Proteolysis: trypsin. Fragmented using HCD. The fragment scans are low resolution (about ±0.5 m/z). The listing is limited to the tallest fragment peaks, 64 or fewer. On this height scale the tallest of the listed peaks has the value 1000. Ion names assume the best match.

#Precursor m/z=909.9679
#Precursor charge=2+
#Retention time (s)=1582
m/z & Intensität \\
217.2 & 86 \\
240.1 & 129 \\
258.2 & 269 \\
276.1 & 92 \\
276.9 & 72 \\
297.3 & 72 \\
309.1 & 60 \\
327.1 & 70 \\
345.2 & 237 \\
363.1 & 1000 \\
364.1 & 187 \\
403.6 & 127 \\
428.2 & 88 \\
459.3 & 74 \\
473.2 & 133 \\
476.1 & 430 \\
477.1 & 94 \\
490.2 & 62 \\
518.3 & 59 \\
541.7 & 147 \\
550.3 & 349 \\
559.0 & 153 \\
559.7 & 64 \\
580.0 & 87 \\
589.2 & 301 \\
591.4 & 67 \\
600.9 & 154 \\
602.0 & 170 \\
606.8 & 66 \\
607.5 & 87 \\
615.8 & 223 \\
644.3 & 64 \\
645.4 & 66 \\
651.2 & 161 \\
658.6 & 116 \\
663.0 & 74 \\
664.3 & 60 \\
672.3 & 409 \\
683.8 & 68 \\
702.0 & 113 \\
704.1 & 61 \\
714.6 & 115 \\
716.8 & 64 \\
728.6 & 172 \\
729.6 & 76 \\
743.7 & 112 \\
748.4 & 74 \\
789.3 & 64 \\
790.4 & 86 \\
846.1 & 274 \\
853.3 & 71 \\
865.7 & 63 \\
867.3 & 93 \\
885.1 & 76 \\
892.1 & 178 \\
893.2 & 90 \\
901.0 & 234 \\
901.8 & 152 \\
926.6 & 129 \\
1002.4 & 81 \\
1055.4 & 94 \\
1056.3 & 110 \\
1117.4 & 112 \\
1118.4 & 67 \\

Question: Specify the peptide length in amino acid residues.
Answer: Residue count: 15.

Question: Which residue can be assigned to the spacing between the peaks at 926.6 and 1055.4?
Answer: Gap of 128.8 observed, consistent with residue mass 129.0 for glutamate (E).

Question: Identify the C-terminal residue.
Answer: The residue is lysine (K).

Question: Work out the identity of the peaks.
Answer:
276.1 → y2 +EK
363.1 → y3 +S
476.1 → y4 +I
589.2 → y5 +L
789.3 → y7 +SI
926.6 → y8 +H
1055.4 → y9 +E
846.1 → y14++
345.2 → b3 +KSE
473.2 → b4 +Q
1117.4 → b9
615.8 → b10++ +I
672.3 → b11++ +L
459.3 → y4-NH3
327.1 → b3-H2O
550.3 → b9-H2O++
901.0 → parent-H2O++
364.1 → y3 isotope
477.1 → y4 isotope
1118.4 → b9 isotope

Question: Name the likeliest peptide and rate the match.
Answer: KSEQQYEHSILISEK [almost certain, 99%]